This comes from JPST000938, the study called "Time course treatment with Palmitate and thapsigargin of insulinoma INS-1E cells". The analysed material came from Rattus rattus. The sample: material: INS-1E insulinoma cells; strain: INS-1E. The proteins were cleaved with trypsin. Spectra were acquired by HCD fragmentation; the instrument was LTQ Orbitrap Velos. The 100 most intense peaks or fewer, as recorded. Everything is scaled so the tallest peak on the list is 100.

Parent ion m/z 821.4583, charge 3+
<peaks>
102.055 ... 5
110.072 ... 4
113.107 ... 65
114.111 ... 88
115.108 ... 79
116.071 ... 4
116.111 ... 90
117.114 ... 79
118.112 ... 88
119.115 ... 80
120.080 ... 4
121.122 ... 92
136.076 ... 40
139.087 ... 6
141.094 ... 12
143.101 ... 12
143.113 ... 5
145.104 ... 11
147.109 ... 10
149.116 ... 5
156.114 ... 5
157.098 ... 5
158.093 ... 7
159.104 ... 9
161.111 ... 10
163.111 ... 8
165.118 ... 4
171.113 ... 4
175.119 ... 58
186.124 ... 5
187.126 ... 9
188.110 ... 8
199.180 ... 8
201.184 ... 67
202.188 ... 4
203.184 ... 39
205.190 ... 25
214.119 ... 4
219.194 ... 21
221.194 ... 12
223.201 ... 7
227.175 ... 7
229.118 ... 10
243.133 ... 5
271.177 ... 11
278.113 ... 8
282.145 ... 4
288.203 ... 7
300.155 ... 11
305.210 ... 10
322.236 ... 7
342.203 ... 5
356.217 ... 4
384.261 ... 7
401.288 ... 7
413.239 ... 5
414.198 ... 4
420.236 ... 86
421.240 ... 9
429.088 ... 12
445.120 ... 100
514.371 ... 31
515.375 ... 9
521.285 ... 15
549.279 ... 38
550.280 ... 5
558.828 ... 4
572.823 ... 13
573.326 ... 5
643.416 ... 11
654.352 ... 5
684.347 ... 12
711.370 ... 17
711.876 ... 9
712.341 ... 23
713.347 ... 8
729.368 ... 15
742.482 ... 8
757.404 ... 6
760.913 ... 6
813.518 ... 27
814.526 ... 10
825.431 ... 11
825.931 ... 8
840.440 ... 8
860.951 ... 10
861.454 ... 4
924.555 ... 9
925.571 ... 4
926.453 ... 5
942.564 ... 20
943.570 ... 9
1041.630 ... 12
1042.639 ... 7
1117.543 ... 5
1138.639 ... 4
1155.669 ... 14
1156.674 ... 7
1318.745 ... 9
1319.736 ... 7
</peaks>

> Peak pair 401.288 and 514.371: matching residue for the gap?
The gap comes to 113.083. The residue that fits is leucine or isoleucine (L/I), residue mass 113.084.

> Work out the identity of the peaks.
175.119	y1 +R
288.203	y2 +I
401.288	y3 +L
514.371	y4 +L
643.416	y5 +E
742.482	y6 +V
813.518	y7 +A
942.564	y8 +E
1041.630	y9 +V
1155.669	y10 +N
1318.745	y11 +Y
420.236	b1 +[iTRAQ8plex]-D
549.279	b2 +E
712.341	b3 +Y
572.823	b4^2 +K[iTRAQ8plex]
654.352	b5^2 +Y
711.370	b6^2 +N
760.913	b7^2 +V
825.431	b8^2 +E
860.951	b9^2 +A
158.093	y1-17
271.177	y2-17
384.261	y3-17
924.555	y8-18
1138.639	y10-17
521.285	a2
684.347	a3
171.113	internal AV
186.124	internal NV-28
199.180	internal LL-28
214.119	internal NV
227.175	internal LL
229.118	internal VE
243.133	internal EL
278.113	internal YN
282.145	internal VEA-18
300.155	internal VEA
342.203	internal VEL
356.217	internal ELL
413.239	internal AVEL
414.198	internal NVEA
102.055	E immonium
136.076	Y immonium
305.210	intact tag
113.107	reporter ion
114.111	reporter ion
115.108	reporter ion
116.111	reporter ion
117.114	reporter ion
118.112	reporter ion
119.115	reporter ion
121.122	reporter ion
421.240	b1 iso1
515.375	y4 iso1
550.280	b2 iso1
573.326	b4^2 iso1
711.876	b6^2 iso1
713.347	b3 iso1
814.526	y7 iso1
825.931	b8^2 iso1
861.454	b9^2 iso1
925.571	y8-18 iso1
943.570	y8 iso1
1042.639	y9 iso1
1156.674	y10 iso1
1319.736	y11 iso1

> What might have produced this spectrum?
[iTRAQ8plex]-DEYK[iTRAQ8plex]YNVEAVELLIR
Chance of being right: 0.99

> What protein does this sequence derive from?
CCR4-NOT transcription complex, subunit 1 (Cnot1, G3V7M0, Rattus norvegicus), residues 1719 to 1733.

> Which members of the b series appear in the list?
b1, b2, b3, b4, b5, b6, b7, b8 and b9.